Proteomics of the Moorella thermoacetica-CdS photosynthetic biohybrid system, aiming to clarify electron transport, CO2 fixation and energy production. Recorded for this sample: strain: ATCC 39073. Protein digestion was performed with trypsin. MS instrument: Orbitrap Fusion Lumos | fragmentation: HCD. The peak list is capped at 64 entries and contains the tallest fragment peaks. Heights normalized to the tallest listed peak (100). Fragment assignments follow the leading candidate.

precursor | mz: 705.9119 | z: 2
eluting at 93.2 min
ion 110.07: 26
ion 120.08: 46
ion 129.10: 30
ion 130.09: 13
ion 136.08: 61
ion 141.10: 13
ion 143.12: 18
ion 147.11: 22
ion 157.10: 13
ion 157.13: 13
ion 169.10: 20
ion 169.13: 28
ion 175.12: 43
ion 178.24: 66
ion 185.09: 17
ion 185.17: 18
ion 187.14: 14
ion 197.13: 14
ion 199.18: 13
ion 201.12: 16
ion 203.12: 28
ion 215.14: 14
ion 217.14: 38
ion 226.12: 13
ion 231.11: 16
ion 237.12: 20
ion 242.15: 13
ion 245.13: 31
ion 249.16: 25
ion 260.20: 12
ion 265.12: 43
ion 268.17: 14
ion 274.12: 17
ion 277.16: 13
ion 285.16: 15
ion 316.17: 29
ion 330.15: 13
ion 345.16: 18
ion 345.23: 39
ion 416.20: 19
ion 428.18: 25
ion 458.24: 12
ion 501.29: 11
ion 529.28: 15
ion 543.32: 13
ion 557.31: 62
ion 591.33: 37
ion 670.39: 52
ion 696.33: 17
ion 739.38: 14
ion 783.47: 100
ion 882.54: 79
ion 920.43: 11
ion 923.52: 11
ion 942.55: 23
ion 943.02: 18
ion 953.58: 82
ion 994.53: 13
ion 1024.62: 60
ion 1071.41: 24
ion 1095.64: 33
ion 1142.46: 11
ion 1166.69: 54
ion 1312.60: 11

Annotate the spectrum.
[(175.12, "y1"), (345.23, "y3"), (557.31, "y5"), (670.39, "y6"), (783.47, "y7"), (882.54, "y8"), (953.58, "y9"), (1024.62, "y10"), (1166.69, "y12"), (245.13, "b2"), (316.17, "b3"), (458.24, "b5"), (529.28, "b6"), (217.14, "a2"), (501.29, "a6"), (242.15, "internal AAV"), (274.12, "internal MAA"), (285.16, "internal AAAA"), (345.16, "internal MAAA")]

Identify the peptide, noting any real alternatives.
IMAAAAVILPDLGR
Match confidence: 99%
Competing matches: none close

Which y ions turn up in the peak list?
y1, y3, y5, y6, y7, y8, y9, y10 and y12.

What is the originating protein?
Polysulphide reductase, NrfD (Moth_1906, Q2RH83), residues 83 to 96 (other genes whose proteins hold it: 2).